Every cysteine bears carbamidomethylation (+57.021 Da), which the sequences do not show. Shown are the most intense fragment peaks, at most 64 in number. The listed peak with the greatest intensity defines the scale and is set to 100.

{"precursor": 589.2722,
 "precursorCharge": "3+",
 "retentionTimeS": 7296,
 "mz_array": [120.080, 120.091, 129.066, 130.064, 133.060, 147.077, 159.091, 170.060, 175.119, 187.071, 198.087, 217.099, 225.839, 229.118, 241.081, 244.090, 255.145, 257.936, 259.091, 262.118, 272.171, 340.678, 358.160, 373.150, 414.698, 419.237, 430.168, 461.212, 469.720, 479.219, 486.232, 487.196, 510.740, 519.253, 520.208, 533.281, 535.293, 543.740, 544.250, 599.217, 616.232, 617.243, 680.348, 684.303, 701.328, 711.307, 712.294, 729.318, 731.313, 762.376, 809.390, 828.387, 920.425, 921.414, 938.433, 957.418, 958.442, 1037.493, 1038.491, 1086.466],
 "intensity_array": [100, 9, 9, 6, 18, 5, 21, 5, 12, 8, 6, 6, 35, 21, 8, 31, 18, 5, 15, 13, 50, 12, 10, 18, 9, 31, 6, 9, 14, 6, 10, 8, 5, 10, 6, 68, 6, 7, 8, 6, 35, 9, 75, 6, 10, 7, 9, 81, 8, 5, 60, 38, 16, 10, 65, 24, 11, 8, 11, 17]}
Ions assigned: y1 +R = 175.119; y2 +P = 272.171; y3 +F = 419.237; y4 +N = 533.281; y5 +F = 680.348; y5++ = 340.678; y6 +E = 809.390; y7 +E = 938.433; y7++ = 469.720; y8 +V = 1037.493; y8++ = 519.253; b2 +N(+0.98)Q = 244.090; b3 +W = 430.168; b4 +G = 487.196; b5 +E = 616.232; b6 +I = 729.318; b7 +V = 828.387; b8 +E = 957.418; b9 +E = 1086.466; y2-NH3 = 255.145; y7-H2O = 920.425; y7-NH3 = 921.414; y7-NH3++ = 461.212; y8-NH3++ = 510.740; b6-H2O = 711.307; b6-NH3 = 712.294; int(GE) = 187.071; int(VE) = 229.118; int(EE-H2O) = 241.081; int(EE) = 259.091; int(FN) = 262.118; int(VEE) = 358.160; int(WGE) = 373.150; int(WGEI) = 486.232; immonium F = 120.080; immonium W = 159.091
Sequence: N(+0.98)QWGEIVEEFNFPR
Conf.: highly likely, 95%
Could also be: NQ(+0.98)WGEIVEEFNFPR (less likely, 5%)
Localization is not certain.
Chemical formula: C81H112N20O25
Theoretical neutral mass: 1764.8107 Da
Precursor error: -9.0 ppm
Cleavages seen: 12 of 13
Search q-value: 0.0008
Protein: AT-rich interactive domain-containing protein 2 (ARID2, Q68CP9)
Organism: Homo sapiens
Stretches of unproven order: N1-Q2

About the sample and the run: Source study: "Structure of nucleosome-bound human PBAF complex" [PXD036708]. Source organism: Homo sapiens. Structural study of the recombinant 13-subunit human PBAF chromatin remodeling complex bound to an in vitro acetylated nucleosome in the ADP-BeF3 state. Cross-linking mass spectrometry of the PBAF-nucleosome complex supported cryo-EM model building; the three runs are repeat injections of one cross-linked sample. Sample conditions: strain: Expi293F; material: purified recombinant PBAF complex bound to acetylated nucleosome; treatment: DSS cross-linking with ADP-BeF3. Digestion was done with trypsin. Recorded with HCD fragmentation (instrument: Q Exactive).